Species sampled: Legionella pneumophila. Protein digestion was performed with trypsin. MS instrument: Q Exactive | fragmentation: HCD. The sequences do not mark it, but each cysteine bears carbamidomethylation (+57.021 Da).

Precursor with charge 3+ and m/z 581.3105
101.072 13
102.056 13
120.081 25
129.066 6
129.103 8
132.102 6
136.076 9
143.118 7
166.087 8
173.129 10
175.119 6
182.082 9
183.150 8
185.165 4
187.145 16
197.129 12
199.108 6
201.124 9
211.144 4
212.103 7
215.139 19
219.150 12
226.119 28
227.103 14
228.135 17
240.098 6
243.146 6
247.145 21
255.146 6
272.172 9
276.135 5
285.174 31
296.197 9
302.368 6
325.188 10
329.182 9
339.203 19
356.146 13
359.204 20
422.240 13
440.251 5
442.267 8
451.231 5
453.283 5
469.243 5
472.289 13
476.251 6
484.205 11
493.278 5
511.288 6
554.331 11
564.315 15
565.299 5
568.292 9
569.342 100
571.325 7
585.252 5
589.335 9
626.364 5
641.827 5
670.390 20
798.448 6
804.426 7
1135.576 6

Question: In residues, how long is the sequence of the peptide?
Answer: The peptide is 15 residues long.

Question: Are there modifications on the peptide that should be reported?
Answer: Modifications to report: none.

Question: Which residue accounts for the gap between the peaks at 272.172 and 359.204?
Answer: For a gap of 87.032, the match is serine (S), with residue mass 87.032.

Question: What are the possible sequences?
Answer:
1. ITVQFPEEQTPLSPR (99%)

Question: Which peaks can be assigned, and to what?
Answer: 101.072 -> immonium Q | 102.056 -> immonium E | 120.081 -> immonium F | 173.129 -> internal TV-CO | 175.119 -> y1 | 183.150 -> internal PL-CO | 187.145 -> a2 | 197.129 -> b2-H2O | 199.108 -> internal TP | 201.124 -> internal TV | 211.144 -> internal PL | 215.139 -> b2 | 227.103 -> internal PE | 228.135 -> y4-NH3++ | 255.146 -> y2-NH3 | 272.172 -> y2 | 276.135 -> internal QF | 285.174 -> y5++ | 296.197 -> b3-H2O | 329.182 -> internal TVQ | 356.146 -> internal PEE | 359.204 -> y3 | 440.251 -> internal QTPL | 442.267 -> b4 | 472.289 -> y4 | 476.251 -> internal TVQF | 484.205 -> internal PEEQ | 568.292 -> y10-H2O++ | 569.342 -> y5 | 571.325 -> b5-H2O | 585.252 -> internal PEEQT | 589.335 -> b5 | 641.827 -> y11-H2O++ | 670.390 -> y6 | 798.448 -> y7 | 1135.576 -> y10-H2O

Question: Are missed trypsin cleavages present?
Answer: There are none.